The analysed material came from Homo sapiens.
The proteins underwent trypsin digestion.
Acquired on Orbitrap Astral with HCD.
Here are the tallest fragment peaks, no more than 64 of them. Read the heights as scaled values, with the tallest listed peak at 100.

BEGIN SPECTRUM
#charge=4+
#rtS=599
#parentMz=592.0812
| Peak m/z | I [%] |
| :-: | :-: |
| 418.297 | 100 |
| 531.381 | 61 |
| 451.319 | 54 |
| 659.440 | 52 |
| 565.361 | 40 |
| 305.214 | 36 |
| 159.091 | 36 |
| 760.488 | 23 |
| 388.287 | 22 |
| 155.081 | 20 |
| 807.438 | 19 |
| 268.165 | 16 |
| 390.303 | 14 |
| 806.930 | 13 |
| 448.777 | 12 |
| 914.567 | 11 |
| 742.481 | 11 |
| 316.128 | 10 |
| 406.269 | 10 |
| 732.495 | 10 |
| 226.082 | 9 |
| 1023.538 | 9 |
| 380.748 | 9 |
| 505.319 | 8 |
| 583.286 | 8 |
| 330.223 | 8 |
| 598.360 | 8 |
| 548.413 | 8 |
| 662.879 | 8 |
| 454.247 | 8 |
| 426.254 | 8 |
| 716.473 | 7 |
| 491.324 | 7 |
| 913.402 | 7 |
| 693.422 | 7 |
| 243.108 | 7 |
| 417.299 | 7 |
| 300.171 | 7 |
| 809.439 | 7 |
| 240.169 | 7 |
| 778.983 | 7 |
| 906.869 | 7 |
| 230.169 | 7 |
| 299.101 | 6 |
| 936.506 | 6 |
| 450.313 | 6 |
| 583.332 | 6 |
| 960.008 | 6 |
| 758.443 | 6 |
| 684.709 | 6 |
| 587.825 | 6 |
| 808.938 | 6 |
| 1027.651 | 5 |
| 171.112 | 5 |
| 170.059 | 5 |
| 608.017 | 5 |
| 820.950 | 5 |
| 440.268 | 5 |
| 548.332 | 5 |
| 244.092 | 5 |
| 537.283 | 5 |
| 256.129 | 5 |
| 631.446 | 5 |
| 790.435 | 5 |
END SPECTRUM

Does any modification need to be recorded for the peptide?
Modified: yes (a TMTpro tag on the N-terminus and a TMTpro tag on K15).

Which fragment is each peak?
- 451.319: y1
- 565.361: y2
- 693.422: y3
- 936.506: y5
- 1023.538: y6
- 418.297: b1
- 531.381: b2
- 659.440: b3
- 760.488: b4
- 914.567: b6
- 1027.651: b7
- 548.332: y2-NH3
- 790.435: y4-NH3
- 742.481: b4-H2O
- 390.303: a1
- 631.446: a3
- 732.495: a4
- 587.825: parent-NH3++++
- 155.081: int PG
- 171.112: int GL
- 226.082: int EN-H2O
- 243.108: int NQ
- 244.092: int EN
- 256.129: int TPG
- 268.165: int PGL
- 300.171: int LW
- 316.128: int WE
- 454.247: int PGLW
- 583.286: int PGLWE
- 159.091: Imm-W
- 305.214: whole tag

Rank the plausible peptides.
  [TMTpro]-IIQTPGLWESENQNK[TMTpro]: 0.99

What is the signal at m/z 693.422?
m/z 693.422 = y3; the last 3 residues (QNK), charge 1+.